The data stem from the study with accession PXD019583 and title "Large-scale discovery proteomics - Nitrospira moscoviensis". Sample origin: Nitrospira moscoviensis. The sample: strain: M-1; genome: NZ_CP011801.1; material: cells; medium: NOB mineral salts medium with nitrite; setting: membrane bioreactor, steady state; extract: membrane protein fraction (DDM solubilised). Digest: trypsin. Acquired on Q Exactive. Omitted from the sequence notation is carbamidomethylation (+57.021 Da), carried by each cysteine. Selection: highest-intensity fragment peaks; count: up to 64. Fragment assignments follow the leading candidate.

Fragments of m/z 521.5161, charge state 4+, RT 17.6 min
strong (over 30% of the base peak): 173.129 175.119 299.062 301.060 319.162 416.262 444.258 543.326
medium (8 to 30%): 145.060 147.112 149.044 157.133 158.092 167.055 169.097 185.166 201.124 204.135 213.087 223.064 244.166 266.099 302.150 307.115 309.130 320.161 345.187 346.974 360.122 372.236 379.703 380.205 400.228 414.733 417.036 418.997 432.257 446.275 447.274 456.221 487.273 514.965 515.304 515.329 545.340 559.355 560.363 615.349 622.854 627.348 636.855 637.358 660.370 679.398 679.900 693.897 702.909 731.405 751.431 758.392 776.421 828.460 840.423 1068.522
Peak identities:
m/z 147.112: y1
m/z 204.135: y2
m/z 302.150: int(TFA-H2O)
m/z 319.162: y3
m/z 320.161: int(TFA)
m/z 345.187: b3
m/z 360.122: int(PDM(ox))
m/z 416.262: a4
m/z 444.258: b4
m/z 456.221: y4
m/z 515.329: a5
m/z 543.326: b5
m/z 1068.522: y10
Likeliest peptide: RSTVVPDM(ox)IGHTFAVHN(deam)GK
Estimated probability: 0.85
Also possible: anything else [0.15]
Mods: oxidation on M8 and deamidation on N17
Chemical formula: C90H143N27O28S
Theoretical neutral mass: 2082.0317 Da
Bonds covered: 8 of 18
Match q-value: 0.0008
Protein: Small ribosomal subunit protein uS19 (rpsS, A0A0K2G9L0)
Species: Nitrospira moscoviensis
Observed mass: 2082.035 Da
Order not fixed by the main ion series: R1-T3, P6-I9, G10-V15